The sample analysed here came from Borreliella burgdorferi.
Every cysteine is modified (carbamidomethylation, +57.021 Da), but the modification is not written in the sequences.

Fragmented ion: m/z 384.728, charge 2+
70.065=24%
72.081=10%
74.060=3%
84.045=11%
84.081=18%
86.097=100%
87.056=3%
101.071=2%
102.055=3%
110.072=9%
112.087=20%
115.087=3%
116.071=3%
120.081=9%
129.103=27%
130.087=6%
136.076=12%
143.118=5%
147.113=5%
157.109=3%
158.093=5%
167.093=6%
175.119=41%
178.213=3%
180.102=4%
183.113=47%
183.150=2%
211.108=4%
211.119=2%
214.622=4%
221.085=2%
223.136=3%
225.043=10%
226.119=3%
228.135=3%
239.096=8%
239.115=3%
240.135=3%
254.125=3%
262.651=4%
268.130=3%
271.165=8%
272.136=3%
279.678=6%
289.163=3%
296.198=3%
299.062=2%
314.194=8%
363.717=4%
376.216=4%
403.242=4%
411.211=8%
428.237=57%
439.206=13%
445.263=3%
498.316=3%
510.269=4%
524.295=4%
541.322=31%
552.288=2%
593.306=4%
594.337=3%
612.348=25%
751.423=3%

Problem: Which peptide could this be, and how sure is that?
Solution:
- (ac)-IAPRGGR, probability 98%

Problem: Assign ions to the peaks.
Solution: imm(P) (70.065), imm(L/I) (86.097), imm(R-NH3) (112.087), y1-H2O (157.109), y1-NH3 (158.093), y1 (175.119), y4-NH3^2 (214.622), y4^2 (223.136), y3-NH3 (272.136), y3 (289.163), a3 (296.198), p-NH3^2 (376.216), y4-NH3 (428.237), y4 (445.263), b6 (594.337)

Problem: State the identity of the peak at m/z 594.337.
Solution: m/z 594.337 corresponds to b6, i.e. the first 6 residues (IAPRGG), charge 1+.